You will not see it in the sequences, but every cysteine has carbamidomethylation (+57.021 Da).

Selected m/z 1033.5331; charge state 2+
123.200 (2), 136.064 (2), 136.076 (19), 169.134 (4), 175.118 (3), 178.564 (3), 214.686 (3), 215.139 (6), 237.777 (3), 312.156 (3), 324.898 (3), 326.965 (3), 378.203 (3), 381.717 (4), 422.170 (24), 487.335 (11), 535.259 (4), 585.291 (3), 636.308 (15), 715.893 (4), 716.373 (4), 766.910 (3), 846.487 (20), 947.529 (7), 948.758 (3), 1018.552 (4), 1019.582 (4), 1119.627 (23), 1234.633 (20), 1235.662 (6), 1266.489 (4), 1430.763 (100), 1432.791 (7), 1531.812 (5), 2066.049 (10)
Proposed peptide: [-17.0265]-QFYLTPVDTATPFDALKR
Probability: 99%
Modifications: cyclisation to pyroglutamate on the N-terminus
Precursor error: -0.2 ppm
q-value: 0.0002
Observed mass: 2065.052 Da
Residues whose order the peaks leave open: Q1-Y3, P6-V7, P12-D14, A15-K17
Assigned peaks: 1430.763 is y13+, 422.170 is b3+, 1119.627 is y10+, 846.487 is y7+, 1234.633 is y11+, 136.076 is immonium Y, 636.308 is b5+, 487.335 is y4+, 2066.049 is prec+, 947.529 is y8+, 215.139 is int LT, 1531.812 is y14+, 1018.552 is y9+, 715.893 is y13++, 535.259 is b4+, 378.203 is int YLT, 585.291 is int PVDTAT, 175.118 is y1+, 312.156 is int PVD

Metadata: The study's record names Spodoptera frugiperda and Trichoplusia ni. Conditions of this sample: strain: High Five; material: cells; extract: tryptic peptides, high pH reversed-phase prefractionated; method: MaxQuant Andromeda peak list, HCD FTMS. Peptides were produced with trypsin as the protease. The peak lists were processed by MaxQuant, which moves fragments of known charge to their 1+ m/z.